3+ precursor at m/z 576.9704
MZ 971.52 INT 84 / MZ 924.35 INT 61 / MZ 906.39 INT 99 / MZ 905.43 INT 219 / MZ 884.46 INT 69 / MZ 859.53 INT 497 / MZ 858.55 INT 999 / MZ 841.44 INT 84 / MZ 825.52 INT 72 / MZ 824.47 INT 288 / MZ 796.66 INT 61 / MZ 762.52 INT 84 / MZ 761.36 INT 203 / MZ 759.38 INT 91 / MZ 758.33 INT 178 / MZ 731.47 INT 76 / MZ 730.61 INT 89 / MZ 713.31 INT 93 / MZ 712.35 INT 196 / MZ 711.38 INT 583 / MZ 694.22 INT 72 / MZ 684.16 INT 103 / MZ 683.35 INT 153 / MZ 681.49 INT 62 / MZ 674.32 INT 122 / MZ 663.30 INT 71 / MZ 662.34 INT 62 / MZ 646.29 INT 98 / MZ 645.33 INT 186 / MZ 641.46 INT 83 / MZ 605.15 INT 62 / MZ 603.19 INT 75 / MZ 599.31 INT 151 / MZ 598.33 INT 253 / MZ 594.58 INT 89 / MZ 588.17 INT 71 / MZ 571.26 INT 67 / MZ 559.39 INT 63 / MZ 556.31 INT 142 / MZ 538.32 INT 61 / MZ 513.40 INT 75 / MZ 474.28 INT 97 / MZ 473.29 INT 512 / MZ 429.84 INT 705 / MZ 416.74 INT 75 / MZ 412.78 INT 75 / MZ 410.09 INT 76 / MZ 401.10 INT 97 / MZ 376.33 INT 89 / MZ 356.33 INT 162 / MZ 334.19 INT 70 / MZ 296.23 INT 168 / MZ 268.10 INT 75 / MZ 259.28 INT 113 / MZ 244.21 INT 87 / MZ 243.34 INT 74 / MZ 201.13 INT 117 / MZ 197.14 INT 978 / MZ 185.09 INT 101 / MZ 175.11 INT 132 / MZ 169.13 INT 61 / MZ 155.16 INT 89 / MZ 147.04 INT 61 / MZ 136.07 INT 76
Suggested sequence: (+42.01)-RGDINLLM(+15.99)LGDPGTAK
Conf.: 0.45
Other contenders: something unlisted - 0.55
Ions assigned:
711.38 → b6
473.29 → y5
824.47 → b7
598.33 → b5
905.43 → y9
712.35 → b6 13C
645.33 → y7
758.33 → y8
356.33 → b6^2+
683.35 → a6
201.13 → y2-17
906.39 → y9 13C
646.29 → y7 13C
474.28 → y5 13C
759.38 → y8 13C
376.33 → y4
971.52 → b8
412.78 → b7^2+
825.52 → b7 13C
588.17 → y6
147.04 → y1

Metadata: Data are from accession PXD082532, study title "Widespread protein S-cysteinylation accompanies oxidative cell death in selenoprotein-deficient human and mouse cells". Organisms in this study: Homo sapiens and Mus musculus. Recorded for this sample: extract: in-gel tryptic digest. Digestion protease: trypsin. Tandem mass spectra were obtained on Orbitrap Fusion Lumos by means of HCD fragmentation. Fragment m/z values are accurate only to about 0.5.